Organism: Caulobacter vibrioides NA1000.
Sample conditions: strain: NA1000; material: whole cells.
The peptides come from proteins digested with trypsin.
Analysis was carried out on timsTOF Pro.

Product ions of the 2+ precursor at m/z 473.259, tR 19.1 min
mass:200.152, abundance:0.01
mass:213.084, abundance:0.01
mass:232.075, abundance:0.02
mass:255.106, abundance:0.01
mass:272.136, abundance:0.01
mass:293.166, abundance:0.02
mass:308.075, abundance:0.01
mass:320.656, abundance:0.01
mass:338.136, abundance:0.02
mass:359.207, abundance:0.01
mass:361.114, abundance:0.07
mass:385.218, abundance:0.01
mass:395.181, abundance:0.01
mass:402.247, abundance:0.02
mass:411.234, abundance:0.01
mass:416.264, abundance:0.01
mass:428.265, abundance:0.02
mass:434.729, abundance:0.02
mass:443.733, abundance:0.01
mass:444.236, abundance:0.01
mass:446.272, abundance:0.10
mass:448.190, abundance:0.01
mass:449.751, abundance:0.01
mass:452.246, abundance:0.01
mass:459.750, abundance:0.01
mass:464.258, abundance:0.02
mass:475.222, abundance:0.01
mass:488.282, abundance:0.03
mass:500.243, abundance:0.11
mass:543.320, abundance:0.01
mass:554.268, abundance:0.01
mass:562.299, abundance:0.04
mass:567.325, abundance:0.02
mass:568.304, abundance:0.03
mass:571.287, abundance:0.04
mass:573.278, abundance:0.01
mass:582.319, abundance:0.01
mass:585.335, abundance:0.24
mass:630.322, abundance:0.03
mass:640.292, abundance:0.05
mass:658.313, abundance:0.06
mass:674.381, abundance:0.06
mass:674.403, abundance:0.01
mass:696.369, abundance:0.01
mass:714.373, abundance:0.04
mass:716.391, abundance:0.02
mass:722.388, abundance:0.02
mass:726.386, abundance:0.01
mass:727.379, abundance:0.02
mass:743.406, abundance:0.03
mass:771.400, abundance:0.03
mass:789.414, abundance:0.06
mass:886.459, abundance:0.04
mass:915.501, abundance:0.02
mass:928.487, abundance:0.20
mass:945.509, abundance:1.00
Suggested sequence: RDLDASLR, 99%
Modifications: none; Formula: C38H68N14O14; Calculated monoisotopic mass: 944.5039 Da; Share of listed intensity explained: 60%; Bonds covered: 7 of 7; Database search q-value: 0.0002; Protein's organism: Caulobacter vibrioides; Precursor neutral mass: 944.503 Da; Order not shown by the fragments: none
Assignments: y4 446.272, y6 674.381, y7 789.414, b2 272.136, b3 385.218, b4 500.243, b5 571.287, b6 658.313, b7 771.400, y4-18 428.265, b2-17 255.106, b5-17 554.268, b6-18 640.292, b6-18^2 320.656, a6 630.322, a7 743.406, parent-18^2 464.258, parent 945.509